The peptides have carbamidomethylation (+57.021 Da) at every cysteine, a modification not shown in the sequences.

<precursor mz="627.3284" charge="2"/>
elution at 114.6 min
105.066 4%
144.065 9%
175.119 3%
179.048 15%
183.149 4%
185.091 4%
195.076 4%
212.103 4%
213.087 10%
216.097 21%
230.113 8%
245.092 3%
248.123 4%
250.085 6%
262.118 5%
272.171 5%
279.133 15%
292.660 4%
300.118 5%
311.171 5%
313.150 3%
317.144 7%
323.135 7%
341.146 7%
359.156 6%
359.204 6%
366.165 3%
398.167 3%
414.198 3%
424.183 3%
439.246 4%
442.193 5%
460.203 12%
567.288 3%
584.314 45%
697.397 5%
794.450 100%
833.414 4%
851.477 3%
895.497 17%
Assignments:
175.12,y1 +R
272.17,y2 +P
359.20,y3 +S
584.31,y5 +PQ
292.66,y5^2+
697.40,y6 +L
794.45,y7 +P
895.50,y8 +T
144.07,b1 +(ac)-T
359.16,b3 +SQ
460.20,b4 +T
567.29,y5-NH3
439.25,y8-H2O^2+
213.09,b2-H2O
341.15,b3-H2O
442.19,b4-H2O
185.09,int(SP)
212.10,int(QT-H2O)
216.10,int(SQ)
230.11,int(QT)
313.15,int(PQS)
317.14,int(SQT)
414.20,int(SQTP)
Matches:
#1 (ac)-TSQTPLPQSPR, high, 99%
Modifications: acetylation on the N-terminus
Calculated monoisotopic mass: 1252.6412 Da
Precursor error: +0.9 ppm
Matched intensity: 76%
Bonds covered: 8 of 10
From protein: BTB/POZ domain-containing protein KCTD14 (KCTD14, Q9BQ13)

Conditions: Sample from Homo sapiens. Sample conditions: fraction: 09. Which fragmentation method? HCD.